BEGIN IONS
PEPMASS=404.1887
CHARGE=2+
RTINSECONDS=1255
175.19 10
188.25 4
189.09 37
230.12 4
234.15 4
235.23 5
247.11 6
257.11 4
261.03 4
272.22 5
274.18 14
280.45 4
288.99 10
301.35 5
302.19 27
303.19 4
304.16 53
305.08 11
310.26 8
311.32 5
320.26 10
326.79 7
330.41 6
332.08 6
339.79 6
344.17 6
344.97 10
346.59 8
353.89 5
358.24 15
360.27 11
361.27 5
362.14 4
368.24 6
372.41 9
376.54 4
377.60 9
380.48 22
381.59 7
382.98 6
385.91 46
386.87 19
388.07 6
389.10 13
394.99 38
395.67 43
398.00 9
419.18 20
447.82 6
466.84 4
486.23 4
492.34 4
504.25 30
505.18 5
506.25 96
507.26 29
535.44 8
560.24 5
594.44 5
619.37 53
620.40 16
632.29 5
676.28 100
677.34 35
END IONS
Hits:
- MGISDER: 99%
PTMs: none | Error: +4.4 ppm | Explained intensity: 61% | Backbone bonds with an ion: 6 of 6 | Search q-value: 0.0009 | Order not fixed by the main ion series: none
Fragment ions:
175.19  y1
304.16  y2
419.18  y3
506.25  y4
619.37  y5
310.26  y5++
676.28  y6
189.09  b2
302.19  b3
389.10  b4
504.25  b5
486.23  b5-H2O
274.18  a3
395.67  prec-H2O++
505.18  b5 13C
507.26  y4 13C
620.40  y5 13C
677.34  y6 13C

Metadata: The sample is from Granulicella sp. Proteins were cut into peptides with trypsin. Instrument = LTQ Orbitrap Velos; fragmentation = CID. Expect fragment mass errors of up to 0.5 m/z.